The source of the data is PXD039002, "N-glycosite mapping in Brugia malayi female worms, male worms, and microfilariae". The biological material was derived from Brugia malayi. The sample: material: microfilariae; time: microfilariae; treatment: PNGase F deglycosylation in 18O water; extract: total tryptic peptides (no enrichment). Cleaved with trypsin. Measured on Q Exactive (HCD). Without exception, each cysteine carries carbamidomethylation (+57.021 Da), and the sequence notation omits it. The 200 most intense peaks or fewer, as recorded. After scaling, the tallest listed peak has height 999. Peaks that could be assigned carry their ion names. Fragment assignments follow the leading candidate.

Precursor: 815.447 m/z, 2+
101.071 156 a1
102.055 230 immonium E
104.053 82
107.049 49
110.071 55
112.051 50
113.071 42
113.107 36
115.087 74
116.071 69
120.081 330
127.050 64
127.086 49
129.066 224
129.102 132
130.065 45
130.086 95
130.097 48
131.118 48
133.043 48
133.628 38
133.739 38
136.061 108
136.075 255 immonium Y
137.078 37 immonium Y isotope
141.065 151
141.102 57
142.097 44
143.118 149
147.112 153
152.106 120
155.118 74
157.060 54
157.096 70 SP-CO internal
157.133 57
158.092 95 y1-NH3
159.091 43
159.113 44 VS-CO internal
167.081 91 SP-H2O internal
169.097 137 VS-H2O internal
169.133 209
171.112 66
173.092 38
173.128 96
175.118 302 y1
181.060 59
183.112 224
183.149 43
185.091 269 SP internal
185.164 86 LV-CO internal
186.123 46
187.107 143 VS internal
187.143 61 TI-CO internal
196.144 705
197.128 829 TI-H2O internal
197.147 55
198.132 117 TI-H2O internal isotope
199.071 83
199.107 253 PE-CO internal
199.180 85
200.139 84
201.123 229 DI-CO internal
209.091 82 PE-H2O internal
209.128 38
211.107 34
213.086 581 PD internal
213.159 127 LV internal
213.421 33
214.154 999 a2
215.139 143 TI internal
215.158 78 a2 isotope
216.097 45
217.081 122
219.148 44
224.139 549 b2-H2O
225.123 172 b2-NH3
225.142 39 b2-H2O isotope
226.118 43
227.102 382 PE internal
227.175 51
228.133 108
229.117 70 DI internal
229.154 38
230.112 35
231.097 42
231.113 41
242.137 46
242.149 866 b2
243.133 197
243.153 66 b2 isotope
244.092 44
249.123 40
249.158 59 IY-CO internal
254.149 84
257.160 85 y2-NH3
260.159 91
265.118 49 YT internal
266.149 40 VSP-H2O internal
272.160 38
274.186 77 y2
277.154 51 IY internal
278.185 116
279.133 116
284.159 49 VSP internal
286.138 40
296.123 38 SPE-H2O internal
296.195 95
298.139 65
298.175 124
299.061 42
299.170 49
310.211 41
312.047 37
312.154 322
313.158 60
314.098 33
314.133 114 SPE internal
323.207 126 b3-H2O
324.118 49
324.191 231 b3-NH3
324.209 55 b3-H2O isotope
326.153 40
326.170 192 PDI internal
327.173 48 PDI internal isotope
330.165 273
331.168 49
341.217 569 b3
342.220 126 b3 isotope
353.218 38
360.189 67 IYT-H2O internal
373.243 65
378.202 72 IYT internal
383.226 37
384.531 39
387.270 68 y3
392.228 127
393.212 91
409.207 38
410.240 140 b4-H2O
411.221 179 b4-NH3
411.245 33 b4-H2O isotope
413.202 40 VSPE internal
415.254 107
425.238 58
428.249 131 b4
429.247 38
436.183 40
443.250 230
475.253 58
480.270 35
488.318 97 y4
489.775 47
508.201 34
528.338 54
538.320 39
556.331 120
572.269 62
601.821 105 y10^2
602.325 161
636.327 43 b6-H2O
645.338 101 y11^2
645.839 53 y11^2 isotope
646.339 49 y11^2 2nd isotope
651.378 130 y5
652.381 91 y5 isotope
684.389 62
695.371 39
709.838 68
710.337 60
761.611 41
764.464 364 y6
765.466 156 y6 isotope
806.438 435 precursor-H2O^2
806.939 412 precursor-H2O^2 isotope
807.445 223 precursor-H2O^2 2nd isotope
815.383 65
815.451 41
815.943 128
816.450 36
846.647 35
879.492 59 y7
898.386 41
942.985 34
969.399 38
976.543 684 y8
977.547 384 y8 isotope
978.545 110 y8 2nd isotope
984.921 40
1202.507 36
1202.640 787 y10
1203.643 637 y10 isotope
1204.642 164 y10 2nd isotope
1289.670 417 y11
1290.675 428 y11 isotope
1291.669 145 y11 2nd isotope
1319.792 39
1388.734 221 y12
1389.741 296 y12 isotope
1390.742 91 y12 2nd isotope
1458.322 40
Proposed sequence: QLVSPEPDIYTIVR (confident, 99%)
Modifications: none
Calculated mass: 1628.8774 Da
Matched intensity: 64%
From protein: BMA-PPM-1 (bma-ppm-1.a, A0A1U7F423)
Position in protein: 225-238
Species: Brugia malayi
Residues the ladder does not order: Q1-L2, P5-E6